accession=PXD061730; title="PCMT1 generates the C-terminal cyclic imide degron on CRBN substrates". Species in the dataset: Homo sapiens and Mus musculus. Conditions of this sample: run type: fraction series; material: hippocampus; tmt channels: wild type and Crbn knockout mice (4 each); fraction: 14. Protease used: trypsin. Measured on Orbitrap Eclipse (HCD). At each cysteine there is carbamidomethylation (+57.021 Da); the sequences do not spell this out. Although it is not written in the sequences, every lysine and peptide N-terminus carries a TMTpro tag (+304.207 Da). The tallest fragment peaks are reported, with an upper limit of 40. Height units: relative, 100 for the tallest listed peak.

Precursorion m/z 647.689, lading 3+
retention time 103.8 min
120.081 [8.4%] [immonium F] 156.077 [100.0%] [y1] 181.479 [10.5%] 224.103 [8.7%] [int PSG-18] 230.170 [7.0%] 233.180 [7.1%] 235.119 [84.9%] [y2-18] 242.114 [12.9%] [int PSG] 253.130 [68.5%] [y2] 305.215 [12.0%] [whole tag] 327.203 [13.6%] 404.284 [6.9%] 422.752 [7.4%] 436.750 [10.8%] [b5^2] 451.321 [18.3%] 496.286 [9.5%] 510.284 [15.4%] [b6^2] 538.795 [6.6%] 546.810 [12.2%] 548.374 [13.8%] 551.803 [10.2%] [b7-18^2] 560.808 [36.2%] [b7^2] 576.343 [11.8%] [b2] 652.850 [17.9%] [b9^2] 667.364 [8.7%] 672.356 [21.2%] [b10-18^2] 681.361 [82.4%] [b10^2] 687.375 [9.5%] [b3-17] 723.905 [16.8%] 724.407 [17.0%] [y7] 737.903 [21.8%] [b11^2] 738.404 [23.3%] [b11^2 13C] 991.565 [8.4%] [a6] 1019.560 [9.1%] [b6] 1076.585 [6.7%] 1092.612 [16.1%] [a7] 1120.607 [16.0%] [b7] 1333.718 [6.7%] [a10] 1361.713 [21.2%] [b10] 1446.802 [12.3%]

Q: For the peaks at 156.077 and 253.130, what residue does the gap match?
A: The residue mass of proline (P) is 97.053, which matches the gap of 97.053.

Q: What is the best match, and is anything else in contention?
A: RDQPAFTPSGILTPH - 0.99

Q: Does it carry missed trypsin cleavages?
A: 1 altogether: after R1.

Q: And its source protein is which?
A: 5'-3' exoribonuclease 2 (XRN2, Q9H0D6, Homo sapiens), residues 427 to 441 (shared; other genes: 1).

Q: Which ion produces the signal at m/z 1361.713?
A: The signal at m/z 1361.713 is annotated b10: the first 10 residues (RDQPAFTPSG), charge 1+.

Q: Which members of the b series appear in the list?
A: b2, b5, b6, b7, b9, b10 and b11.